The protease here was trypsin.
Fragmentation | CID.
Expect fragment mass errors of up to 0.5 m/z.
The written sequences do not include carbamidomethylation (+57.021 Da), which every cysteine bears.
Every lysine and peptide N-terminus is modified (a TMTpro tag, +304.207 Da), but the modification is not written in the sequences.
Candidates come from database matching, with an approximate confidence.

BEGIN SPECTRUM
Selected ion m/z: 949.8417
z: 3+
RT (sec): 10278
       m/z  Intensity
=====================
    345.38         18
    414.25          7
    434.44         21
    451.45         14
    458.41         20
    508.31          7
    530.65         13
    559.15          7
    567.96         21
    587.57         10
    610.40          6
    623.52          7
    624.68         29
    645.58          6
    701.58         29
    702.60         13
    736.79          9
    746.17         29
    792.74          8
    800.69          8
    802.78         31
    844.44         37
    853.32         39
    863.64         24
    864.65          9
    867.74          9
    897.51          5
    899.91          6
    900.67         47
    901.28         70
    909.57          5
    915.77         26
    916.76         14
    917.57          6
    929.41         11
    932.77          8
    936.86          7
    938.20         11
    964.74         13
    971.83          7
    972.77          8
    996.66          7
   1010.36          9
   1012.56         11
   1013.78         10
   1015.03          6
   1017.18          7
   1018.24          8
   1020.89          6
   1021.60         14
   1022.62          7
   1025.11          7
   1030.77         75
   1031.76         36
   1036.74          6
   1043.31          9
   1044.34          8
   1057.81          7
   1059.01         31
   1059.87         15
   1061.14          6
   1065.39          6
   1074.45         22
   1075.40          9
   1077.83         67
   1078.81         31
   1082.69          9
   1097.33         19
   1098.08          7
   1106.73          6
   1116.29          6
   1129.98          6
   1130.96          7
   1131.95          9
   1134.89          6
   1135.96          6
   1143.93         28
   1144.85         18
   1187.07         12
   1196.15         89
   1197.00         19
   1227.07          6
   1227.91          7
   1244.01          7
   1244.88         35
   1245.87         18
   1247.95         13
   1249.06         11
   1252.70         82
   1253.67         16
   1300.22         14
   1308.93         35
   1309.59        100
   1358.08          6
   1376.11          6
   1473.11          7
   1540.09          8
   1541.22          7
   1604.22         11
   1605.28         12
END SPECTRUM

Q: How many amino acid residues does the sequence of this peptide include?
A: Residue count: 23.

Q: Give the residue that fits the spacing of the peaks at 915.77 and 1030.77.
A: Observed 115.00, residue mass 115.03, matched to aspartate (D).

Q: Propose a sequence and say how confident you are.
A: EPNFATIGLQDITLDDVNEIIGR [firm]

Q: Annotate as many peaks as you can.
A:
345.38	y3
434.44	b1
458.41	y4 or y8^2
587.57	y5
624.68	b9^2
645.58	b3
701.58	y6
702.60	y6+i
746.17	b11^2
800.69	y7
802.78	b12^2
844.44	b13-18^2
853.32	b13^2
863.64	b5
864.65	b5+i
900.67	b14-18^2
915.77	y8
916.76	y8+i
964.74	b6
1030.77	y9
1031.76	y9+i
1065.39	b17-18^2
1074.45	b17^2
1077.83	b7
1078.81	b7+i
1134.89	b8
1143.93	y10
1144.85	y10+i
1244.88	y11
1245.87	y11+i
1247.95	b9
1249.06	b9+i
1308.93	b21^2
1376.11	b10
1604.22	b12
1605.28	b12+i

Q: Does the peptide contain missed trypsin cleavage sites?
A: Count: 0.

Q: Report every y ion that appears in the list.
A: y3, y5, y6, y7, y8, y9, y10 and y11.